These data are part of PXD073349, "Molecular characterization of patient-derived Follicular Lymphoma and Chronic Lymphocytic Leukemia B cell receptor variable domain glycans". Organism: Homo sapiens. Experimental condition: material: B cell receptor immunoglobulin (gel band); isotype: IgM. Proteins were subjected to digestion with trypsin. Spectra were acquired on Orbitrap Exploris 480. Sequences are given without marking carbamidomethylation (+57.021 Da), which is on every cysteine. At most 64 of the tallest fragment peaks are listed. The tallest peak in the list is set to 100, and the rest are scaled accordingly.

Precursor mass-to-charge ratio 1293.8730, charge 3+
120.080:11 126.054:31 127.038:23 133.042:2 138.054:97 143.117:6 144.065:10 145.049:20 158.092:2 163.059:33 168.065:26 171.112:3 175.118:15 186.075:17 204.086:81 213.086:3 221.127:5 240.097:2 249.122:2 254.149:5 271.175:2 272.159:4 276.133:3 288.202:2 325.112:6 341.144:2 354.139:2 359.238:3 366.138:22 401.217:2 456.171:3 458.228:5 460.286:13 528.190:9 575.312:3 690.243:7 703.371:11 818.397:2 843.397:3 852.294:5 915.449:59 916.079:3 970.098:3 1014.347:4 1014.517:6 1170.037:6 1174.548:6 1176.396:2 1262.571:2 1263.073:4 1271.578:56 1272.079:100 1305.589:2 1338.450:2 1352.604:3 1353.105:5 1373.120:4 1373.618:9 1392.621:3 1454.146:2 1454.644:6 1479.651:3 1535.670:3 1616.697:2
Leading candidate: GLTFQQN(+1540.53)ASSMCVPDQDTAIR
Est. probability: 90%
Could also be: none in contention
Chemical formula: C154H251N31O80S2; Mass error: +0.1 ppm; Explained intensity: 80%; Backbone bonds with an ion: 15 of 20; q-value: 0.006; Measured neutral mass: 3878.597 Da
Interpreted peaks:
| m/z | ion |
|---|---|
| 120.080 | F immonium |
| 133.042 | C(cam) immonium |
| 138.054 | oxonium HexNAc fragment |
| 143.117 | a2+ |
| 144.065 | oxonium HexNAc fragment |
| 158.092 | y1-NH3+ |
| 168.065 | oxonium HexNAc-2H2O |
| 171.112 | b2+ |
| 175.118 | y1+ |
| 186.075 | oxonium HexNAc-H2O |
| 204.086 | oxonium HexNAc |
| 213.086 | int. PD |
| 221.127 | int. TF-CO |
| 249.122 | int. TF |
| 254.149 | b3-H2O+ |
| 271.175 | y2-NH3+ |
| 272.159 | b3+ |
| 276.133 | int. FQ |
| 288.202 | y2+ |
| 341.144 | int. PDQ |
| 359.238 | y3+ |
| 366.138 | oxonium HexHexNAc |
| 401.217 | b4-H2O+ |
| 456.171 | int. PDQD |
| 458.228 | y8++ |
| 460.286 | y4+ |
| 528.190 | oxonium Hex2HexNAc |
| 575.312 | y5+ |
| 703.371 | y6+ |
| 818.397 | y7+ |
| 843.397 | b8-NH3+ |
| 915.449 | y8+ |
| 1014.517 | y9+ |
| 1170.037 | Y0++ |
| 1174.548 | y10+ |
| 1271.578 | Y1++ |
| 1272.079 | Y1++ M+1 |
| 1305.589 | y11+ |
| 1373.120 | Y2++ |
| 1373.618 | Y2++ M+1 |
| 1392.621 | y12+ |
| 1454.146 | Y3++ |
| 1454.644 | Y3++ M+1 |
| 1479.651 | y13+ |